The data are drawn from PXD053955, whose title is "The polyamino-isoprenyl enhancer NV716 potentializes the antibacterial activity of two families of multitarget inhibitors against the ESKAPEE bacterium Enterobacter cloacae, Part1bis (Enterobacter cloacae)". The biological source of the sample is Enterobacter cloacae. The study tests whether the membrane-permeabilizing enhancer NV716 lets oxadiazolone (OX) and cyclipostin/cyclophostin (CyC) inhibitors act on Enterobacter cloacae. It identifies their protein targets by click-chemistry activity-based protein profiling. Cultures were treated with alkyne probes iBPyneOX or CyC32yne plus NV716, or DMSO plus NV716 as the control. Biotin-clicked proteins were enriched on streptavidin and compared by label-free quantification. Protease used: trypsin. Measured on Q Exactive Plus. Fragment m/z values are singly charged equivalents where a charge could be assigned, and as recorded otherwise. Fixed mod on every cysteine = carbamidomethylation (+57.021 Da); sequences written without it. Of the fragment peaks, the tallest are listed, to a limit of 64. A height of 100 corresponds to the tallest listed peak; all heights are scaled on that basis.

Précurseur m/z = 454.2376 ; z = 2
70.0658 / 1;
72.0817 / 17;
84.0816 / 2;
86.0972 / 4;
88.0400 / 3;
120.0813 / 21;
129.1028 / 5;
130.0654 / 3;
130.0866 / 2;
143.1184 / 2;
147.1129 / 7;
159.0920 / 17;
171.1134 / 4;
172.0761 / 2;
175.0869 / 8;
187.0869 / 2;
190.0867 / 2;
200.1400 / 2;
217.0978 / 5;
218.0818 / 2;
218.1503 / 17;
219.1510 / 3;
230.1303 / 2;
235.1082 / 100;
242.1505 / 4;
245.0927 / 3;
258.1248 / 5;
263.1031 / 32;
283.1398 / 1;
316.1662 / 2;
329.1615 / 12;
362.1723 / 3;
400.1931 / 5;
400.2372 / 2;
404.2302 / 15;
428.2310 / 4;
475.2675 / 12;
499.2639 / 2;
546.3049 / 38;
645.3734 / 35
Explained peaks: y1 +K (147.11) | y2 +A (218.15) | y3 +W (404.23) | y4 +A (475.27) | y5 +A (546.30) | y6 +V (645.37) | b2 +DF (263.10) | b3 +V (362.17) | y1-H2O (129.10) | y1-NH3 (130.09) | y2-H2O (200.14) | b2-H2O (245.09) | a1 (88.04) | a2 (235.11) | int(VA-CO) (143.12) | int(VA) (171.11) | int(AW-CO) (230.13) | int(VAA) (242.15) | int(AW) (258.12) | int(AAW) (329.16) | int(VAAW) (428.23) | V immonium (72.08) | K-NH3 immonium (84.08) | F immonium (120.08) | W immonium (159.09) | y2 M+1 (219.15)
Rank 1: DFVAAWAK - 0.99
Modified residues: none; Theoretical neutral mass: 906.4600 Da; Mass error: +0.8 ppm; Bond coverage: 6 of 7; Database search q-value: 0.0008